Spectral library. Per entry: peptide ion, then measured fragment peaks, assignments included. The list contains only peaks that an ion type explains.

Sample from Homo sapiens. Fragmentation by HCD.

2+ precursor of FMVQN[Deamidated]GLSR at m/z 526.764
101.071 , 4 <imm(Q)>
104.053 , 9 <imm(M)>
120.081 , 63 <imm(F)>
143.118 , 5 <int(GL-CO)>
158.095 , 12 <y1-NH3>
171.113 , 5 <int(GL)>
173.129 , 6 <int(LS-CO)>
175.119 , 27 <y1>
201.123 , 4 <int(LS)>
228.134 , 12 <int(VQ)>
231.114 , 5 <int(MV)>
245.126 , 6 <y2-NH3>
251.121 , 100 <a2>
262.150 , 6 <y2>
279.116 , 51 <b2>
329.170 , 11 <y6-H2O^2>
378.184 , 4 <b3>
432.257 , 48 <y4>
530.253 , 7 <y5-NH3>
547.283 , 71 <y5>
657.328 , 5 <y6-H2O>
658.316 , 22 <y6-NH3>
675.341 , 67 <y6>
774.410 , 80 <y7>
905.443 , 10 <y8>
Confidence: 0.99